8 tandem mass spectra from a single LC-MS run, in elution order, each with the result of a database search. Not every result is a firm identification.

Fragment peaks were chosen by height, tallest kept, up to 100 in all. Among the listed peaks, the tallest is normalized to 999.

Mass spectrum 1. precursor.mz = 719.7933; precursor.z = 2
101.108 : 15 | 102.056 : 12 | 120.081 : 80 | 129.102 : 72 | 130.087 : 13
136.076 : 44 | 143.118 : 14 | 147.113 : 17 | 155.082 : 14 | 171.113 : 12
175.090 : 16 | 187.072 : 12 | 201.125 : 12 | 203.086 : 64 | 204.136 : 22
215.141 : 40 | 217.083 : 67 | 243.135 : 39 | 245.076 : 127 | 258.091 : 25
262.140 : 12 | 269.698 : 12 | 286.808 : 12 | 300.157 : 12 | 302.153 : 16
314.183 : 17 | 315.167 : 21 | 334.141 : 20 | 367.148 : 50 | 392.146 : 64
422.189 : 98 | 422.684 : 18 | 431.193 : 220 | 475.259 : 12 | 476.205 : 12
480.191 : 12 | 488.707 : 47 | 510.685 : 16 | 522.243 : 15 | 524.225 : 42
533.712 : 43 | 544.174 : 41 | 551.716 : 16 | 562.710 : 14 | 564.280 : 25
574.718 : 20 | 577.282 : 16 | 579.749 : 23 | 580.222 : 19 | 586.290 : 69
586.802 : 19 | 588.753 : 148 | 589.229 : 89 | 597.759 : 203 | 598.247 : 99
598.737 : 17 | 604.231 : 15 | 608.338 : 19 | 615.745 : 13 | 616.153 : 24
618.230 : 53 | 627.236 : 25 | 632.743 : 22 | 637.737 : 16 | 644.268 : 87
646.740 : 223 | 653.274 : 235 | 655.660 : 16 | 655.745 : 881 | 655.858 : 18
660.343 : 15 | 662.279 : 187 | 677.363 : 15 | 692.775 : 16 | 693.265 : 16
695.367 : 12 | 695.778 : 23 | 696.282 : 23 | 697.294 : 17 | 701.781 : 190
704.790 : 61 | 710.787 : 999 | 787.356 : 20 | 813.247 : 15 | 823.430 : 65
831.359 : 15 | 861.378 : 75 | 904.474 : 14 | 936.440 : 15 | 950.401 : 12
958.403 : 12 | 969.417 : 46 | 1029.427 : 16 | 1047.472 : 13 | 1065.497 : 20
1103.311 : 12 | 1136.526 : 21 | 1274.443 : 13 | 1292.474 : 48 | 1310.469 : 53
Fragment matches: 147.113: y(1), 204.136: y(2), 608.338: y(5), 695.367: y(6), 823.430: y(8), 488.707: y(9)++, 524.225: y(10)++, 597.759: y(11)++, 662.279: y(12)++, 245.076: b(2), 392.146: b(3), 616.153: b(5), 1292.474: b(12), 129.102: y(1)-H2O, 130.087: y(1)-NH3, 314.183: y(3)-H2O, 315.167: y(3)-NH3, 677.363: y(6)-H2O, 958.403: y(9)-H2O, 480.191: y(9)-NH3++, 1029.427: y(10)-H2O, 588.753: y(11)-H2O++, 653.274: y(12)-H2O++, 813.247: b(8)-H2O, 1274.443: b(12)-H2O, 217.083: a(2), 710.787: p-H2O++, 101.108: immonium K, 102.056: immonium E, 120.081: immonium F, 136.076: immonium Y
Candidates:
1. DEFADGASYLQGK and a calcium ion in place of two protons (+37.947 Da), position not fixed by the fragments (confidence 90%)
Species: Escherichia coli
Measured neutral mass: 1437.572 Da

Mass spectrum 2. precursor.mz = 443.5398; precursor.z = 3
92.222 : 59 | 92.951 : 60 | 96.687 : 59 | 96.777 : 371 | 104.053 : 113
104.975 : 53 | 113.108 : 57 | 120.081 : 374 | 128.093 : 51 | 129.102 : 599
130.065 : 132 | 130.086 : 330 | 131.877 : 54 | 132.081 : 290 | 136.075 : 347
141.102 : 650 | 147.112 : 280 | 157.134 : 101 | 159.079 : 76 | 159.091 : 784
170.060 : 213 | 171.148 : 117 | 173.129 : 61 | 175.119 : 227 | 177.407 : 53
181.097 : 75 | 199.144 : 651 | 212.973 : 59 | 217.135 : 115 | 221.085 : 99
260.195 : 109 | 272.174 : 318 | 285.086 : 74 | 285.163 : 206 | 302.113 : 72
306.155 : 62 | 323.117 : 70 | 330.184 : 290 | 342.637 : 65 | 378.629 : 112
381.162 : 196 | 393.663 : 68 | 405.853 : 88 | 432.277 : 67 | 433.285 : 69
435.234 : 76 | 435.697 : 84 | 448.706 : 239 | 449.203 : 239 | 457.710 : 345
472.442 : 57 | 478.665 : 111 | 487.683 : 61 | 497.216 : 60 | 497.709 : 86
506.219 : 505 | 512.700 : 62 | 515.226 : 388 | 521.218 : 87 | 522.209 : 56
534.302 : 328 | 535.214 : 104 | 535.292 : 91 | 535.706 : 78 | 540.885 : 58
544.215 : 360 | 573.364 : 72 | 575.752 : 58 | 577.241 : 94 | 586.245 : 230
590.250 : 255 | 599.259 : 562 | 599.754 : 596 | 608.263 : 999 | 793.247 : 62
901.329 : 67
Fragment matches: 147.112: y(1), 260.195: y(2), 573.364: y(5), 457.710: y(8)++, 515.226: y(9)++, 608.263: y(10)++, 129.102: y(1)-H2O, 130.086: y(1)-NH3, 448.706: y(8)-H2O++, 449.203: y(8)-NH3++, 506.219: y(9)-H2O++, 599.259: y(10)-H2O++, 599.754: y(10)-NH3++, 272.174: a(2), 159.091: immonium W
Candidates:
1. IWDSTDALELK with a calcium ion in place of two protons (+37.947 Da); the site is not settled (confidence 90%)
Species: Escherichia coli
Measured neutral mass: 1327.598 Da

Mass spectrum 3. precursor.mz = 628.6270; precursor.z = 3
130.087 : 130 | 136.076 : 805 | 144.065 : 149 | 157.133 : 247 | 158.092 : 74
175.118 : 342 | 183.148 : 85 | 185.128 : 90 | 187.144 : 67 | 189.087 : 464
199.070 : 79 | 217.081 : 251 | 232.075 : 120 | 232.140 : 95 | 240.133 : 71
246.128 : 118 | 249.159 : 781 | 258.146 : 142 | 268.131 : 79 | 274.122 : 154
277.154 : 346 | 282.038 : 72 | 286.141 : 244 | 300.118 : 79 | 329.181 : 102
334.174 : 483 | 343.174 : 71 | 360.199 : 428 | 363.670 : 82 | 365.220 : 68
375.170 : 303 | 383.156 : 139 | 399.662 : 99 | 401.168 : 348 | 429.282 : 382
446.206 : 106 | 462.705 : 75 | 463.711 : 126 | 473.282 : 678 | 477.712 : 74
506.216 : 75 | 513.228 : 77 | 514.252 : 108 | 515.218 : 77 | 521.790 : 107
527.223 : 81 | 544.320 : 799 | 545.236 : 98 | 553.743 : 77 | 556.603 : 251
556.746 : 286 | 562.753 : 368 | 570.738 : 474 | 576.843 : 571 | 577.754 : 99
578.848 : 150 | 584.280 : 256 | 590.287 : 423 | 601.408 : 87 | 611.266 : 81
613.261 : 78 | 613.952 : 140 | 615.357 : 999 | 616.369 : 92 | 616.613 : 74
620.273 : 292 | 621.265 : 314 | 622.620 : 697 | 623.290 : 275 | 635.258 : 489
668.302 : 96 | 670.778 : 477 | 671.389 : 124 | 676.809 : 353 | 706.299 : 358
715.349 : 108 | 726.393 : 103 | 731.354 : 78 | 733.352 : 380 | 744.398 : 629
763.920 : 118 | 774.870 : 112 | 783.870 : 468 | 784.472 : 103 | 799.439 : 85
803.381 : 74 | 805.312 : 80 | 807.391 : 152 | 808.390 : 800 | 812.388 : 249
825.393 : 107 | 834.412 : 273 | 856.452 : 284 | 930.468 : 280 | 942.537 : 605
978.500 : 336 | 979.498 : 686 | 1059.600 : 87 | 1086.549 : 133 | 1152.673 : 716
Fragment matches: 175.118: y(1), 232.140: y(2), 360.199: y(3), 473.282: y(4), 544.320: y(5), 615.357: y(6), 744.398: y(7), 930.468: y(9), 1086.549: y(11), 620.273: y(12)++, 676.809: y(13)++, 733.352: y(14)++, 783.870: y(15)++, 556.603: y(16)+++, 590.287: y(17)+++, 217.081: b(2), 158.092: y(1)-NH3, 343.174: y(3)-NH3, 726.393: y(7)-H2O, 611.266: y(12)-H2O++, 668.302: y(13)-NH3++, 774.870: y(15)-H2O++, 825.393: y(16)-H2O++, 199.070: b(2)-H2O, 300.118: b(3)-H2O, 401.168: b(4)-H2O, 514.252: b(5)-H2O, 189.087: a(2), 622.620: p-H2O+++, 268.131: int. VGE-H2O, 286.141: int. VGE
Candidates:
1. DTTTIIDGVGEEAAIQGR and a calcium ion in place of two protons (+37.947 Da), position not fixed by the fragments (confidence 90%)
Species: Escherichia coli
Measured neutral mass: 1882.859 Da

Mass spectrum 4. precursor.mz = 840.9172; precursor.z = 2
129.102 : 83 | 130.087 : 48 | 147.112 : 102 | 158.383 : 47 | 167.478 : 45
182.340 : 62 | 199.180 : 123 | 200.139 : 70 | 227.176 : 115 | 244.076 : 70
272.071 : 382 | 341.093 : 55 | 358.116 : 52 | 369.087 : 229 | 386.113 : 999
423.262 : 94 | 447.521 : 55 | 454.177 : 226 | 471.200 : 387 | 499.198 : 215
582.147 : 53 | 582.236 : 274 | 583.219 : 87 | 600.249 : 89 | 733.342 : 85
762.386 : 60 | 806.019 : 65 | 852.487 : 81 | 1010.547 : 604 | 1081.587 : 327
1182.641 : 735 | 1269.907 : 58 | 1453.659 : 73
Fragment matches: 147.112: y(1), 423.262: y(3), 852.487: y(7), 1010.547: y(9), 1081.587: y(10), 1182.641: y(11), 272.071: b(2), 386.113: b(3), 499.198: b(4), 600.249: b(5), 129.102: y(1)-H2O, 130.087: y(1)-NH3, 369.087: b(3)-NH3, 582.236: b(5)-H2O, 583.219: b(5)-NH3, 244.076: a(2), 358.116: a(3), 471.200: a(4)
Candidates:
1. C(cam)Q(-nh3)NITAGTNTTLYLK (confidence 55%)
2. C(cam)QN(-nh3)ITAGTNTTLYLK (confidence 20%)
The fragments leave the site open.
Measured neutral mass: 1679.820 Da

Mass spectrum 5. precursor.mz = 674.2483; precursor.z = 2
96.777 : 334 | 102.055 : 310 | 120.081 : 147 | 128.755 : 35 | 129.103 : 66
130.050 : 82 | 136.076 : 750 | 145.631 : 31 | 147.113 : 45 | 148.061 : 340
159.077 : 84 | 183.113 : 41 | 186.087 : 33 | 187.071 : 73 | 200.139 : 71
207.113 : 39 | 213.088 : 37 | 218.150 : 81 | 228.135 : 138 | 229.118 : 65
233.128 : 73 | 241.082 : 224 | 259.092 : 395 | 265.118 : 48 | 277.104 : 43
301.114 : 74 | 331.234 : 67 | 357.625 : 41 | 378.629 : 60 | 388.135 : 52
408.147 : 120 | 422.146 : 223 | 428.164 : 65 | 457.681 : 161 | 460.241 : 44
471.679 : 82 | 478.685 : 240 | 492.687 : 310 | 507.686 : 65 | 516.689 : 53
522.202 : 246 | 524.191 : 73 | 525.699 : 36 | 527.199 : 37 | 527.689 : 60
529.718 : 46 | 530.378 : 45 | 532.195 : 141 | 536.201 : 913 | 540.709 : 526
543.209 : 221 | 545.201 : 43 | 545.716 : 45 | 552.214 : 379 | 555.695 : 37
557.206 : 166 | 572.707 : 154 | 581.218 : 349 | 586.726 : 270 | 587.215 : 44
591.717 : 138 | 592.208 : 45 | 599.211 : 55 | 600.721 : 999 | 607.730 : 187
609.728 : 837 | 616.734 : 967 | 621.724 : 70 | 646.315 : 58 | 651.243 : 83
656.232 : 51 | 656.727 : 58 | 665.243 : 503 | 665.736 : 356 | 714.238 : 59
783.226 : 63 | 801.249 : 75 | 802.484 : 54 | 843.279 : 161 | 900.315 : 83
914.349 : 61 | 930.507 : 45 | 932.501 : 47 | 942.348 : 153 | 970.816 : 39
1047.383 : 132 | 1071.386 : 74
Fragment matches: 148.061: y(1), 277.104: y(2), 801.249: y(6), 900.315: y(7), 1047.383: y(8), 187.071: b(2), 301.114: b(3), 714.238: b(6), 843.279: b(7), 942.348: b(8), 1071.386: b(9), 130.050: y(1)-H2O, 259.092: y(2)-H2O, 388.135: y(3)-H2O, 783.226: y(6)-H2O, 159.077: a(2), 665.243: p-H2O++, 665.736: p-NH3++, 102.055: immonium E, 120.081: immonium F
Candidates:
1. DANFVEEVEEE + a calcium ion in place of two protons (+37.947 Da) (site open) (confidence 90%)
Species: Escherichia coli
Measured neutral mass: 1346.482 Da

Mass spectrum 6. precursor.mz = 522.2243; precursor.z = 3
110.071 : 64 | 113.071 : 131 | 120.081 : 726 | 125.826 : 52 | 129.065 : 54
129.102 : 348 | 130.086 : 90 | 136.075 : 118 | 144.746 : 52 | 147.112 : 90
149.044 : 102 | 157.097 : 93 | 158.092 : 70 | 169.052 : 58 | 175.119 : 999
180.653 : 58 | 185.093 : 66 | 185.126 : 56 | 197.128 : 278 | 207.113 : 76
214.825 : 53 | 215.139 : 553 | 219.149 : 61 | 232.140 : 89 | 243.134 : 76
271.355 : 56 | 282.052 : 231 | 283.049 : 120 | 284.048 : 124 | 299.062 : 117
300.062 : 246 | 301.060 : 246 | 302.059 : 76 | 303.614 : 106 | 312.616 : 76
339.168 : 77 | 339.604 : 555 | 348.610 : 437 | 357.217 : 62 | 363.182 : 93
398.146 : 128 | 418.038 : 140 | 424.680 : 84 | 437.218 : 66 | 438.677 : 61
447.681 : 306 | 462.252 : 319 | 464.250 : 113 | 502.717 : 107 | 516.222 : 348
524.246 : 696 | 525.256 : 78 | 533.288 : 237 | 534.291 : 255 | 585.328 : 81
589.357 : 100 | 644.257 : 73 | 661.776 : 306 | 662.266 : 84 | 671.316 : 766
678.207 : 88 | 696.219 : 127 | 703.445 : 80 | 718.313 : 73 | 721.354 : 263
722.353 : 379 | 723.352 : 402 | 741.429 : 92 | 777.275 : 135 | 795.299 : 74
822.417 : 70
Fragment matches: 175.119: y(1), 437.218: y(3), 524.246: y(4), 671.316: y(5), 661.776: y(11)++, 718.313: y(12)++, 243.134: b(2), 696.219: b(6), 158.092: y(1)-NH3, 339.168: b(3)-H2O, 678.207: b(6)-H2O, 777.275: b(7)-H2O, 215.139: a(2), 516.222: p-H2O+++, 120.081: immonium F
Candidates:
1. ELNADDVVFSFDR, carrying a calcium ion in place of two protons (+37.947 Da) at an undetermined site (confidence 90%)
Species: Escherichia coli
Measured neutral mass: 1563.651 Da

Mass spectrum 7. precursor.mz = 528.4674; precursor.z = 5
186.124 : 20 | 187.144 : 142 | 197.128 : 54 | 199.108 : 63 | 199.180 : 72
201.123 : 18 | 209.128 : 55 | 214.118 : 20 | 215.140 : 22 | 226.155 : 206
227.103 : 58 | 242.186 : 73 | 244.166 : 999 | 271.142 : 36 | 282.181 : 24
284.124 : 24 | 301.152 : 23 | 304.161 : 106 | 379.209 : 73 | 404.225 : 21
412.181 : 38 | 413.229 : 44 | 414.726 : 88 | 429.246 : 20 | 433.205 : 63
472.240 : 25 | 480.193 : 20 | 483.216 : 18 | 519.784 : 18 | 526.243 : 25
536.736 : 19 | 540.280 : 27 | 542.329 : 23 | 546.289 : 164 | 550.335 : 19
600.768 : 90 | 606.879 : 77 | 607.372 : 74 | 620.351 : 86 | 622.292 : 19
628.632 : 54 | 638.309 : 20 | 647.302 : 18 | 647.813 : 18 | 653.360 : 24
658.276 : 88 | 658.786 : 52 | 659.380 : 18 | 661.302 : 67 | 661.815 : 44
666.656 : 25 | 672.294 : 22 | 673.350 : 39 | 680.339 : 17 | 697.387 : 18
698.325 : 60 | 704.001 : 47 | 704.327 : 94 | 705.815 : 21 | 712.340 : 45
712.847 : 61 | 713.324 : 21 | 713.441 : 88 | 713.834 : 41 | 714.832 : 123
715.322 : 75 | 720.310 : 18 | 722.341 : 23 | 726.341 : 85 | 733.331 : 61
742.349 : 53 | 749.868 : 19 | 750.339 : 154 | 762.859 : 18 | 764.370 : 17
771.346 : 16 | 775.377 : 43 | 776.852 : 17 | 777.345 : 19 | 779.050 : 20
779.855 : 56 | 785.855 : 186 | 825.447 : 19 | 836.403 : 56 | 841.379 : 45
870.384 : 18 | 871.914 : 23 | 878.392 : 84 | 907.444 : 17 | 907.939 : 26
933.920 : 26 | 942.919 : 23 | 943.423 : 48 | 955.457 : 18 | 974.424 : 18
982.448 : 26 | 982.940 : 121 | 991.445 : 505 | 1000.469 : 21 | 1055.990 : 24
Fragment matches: 244.166: y(2), 673.350: y(6), 779.855: y(13)++, 836.403: y(14)++, 871.914: y(15)++, 907.444: y(16)++, 697.387: b(7), 825.447: b(8), 413.229: b(8)++, 226.155: y(2)-H2O, 771.346: y(13)-NH3++, 991.445: y(18)-NH3++, 1055.990: y(19)-NH3++, 404.225: b(8)-H2O++, 271.142: int. QAA, 284.124: int. PEG, 412.181: int. PEGQ, 483.216: int. PEGQA, 907.939: y(16)++ iso1
Candidates:
1. ATLKPEGQAALDQLYSQLSNLDPK + a calcium ion in place of two protons (+37.947 Da) (site open) (confidence 40%)
Measured neutral mass: 2637.301 Da

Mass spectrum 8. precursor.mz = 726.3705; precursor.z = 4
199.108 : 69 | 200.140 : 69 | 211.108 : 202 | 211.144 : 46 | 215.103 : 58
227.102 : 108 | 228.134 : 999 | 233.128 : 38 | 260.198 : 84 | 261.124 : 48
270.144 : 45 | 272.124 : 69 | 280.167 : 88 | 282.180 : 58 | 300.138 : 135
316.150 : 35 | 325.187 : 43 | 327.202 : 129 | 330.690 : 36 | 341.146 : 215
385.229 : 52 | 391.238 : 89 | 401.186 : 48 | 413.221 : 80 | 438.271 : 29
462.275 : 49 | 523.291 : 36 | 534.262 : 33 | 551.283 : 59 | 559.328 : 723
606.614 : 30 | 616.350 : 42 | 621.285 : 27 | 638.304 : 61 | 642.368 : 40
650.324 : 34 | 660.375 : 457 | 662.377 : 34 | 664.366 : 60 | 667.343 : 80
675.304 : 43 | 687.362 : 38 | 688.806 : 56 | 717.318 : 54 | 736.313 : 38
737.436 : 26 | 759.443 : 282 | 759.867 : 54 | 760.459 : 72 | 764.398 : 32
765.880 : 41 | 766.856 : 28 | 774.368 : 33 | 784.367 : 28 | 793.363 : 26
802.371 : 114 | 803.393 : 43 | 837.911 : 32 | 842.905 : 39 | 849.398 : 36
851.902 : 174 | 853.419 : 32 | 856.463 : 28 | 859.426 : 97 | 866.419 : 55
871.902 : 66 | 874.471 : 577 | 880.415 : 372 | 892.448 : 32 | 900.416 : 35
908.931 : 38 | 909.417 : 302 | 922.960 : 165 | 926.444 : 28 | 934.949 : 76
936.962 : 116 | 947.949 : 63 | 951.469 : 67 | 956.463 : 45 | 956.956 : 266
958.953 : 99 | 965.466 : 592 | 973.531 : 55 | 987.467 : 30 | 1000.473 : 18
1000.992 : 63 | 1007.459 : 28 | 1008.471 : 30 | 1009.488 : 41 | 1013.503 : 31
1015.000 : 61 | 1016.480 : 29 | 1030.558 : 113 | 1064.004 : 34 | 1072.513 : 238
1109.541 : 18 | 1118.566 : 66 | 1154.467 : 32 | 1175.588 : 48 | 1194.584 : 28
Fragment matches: 260.198: y(2), 391.238: y(3), 462.275: y(4), 559.328: y(5), 280.167: y(5)++, 660.375: y(6), 330.690: y(6)++, 759.443: y(7), 874.471: y(8), 973.531: y(9), 1030.558: y(10), 956.956: y(18)++, 1013.503: y(19)++, 1118.566: y(21)++, 1175.588: y(22)++, 228.134: b(2), 327.202: b(3), 667.343: b(6), 764.398: b(7), 642.368: y(6)-H2O, 856.463: y(8)-H2O, 947.949: y(18)-H2O++, 211.108: b(2)-NH3, 200.140: a(2), 199.108: int. TP, 211.144: int. PI, 215.103: int. VD, 227.102: int. PE, 233.128: int. PY-CO, 261.124: int. PY, 270.144: int. TPA, 272.124: int. GVD, 300.138: int. PAM, 316.150: int. DVT, 325.187: int. NPI, 341.146: int. PEN, 401.186: int. TPAM, 413.221: int. PAML, 438.271: int. NPII, 551.283: int. PENPI, 664.366: int. PENPII
Candidates:
1. LNVPENPIIPYIEGDGIGVDVTPAMLK with a calcium ion in place of two protons (+37.947 Da) (unlocalised) (confidence 90%)
Species: Escherichia coli
Measured neutral mass: 2901.453 Da

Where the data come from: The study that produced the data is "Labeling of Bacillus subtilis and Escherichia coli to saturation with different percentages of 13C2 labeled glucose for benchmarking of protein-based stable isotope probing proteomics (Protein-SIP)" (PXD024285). Species listed for the study: Escherichia coli and Bacillus subtilis subsp. subtilis 6051-HGW. Cell pellets lysed in SDS/DTT buffer at 95 °C, FASP tryptic digestion; 400-800 ng peptides on C18 precolumn and 50 cm PepMap C18 column, 140 min gradient, Q Exactive Plus, MS1 resolution 70,000, data-dependent MS/MS. Recorded for this sample: strain: K12; material: cells; medium: M9 minimal medium with glucose; treatment: glucose-2-13C labeling; dose: 0% 13C2 glucose (natural abundance). Enzyme used for proteolysis: trypsin. The instrument was Q Exactive Plus, and the fragmentation method was HCD.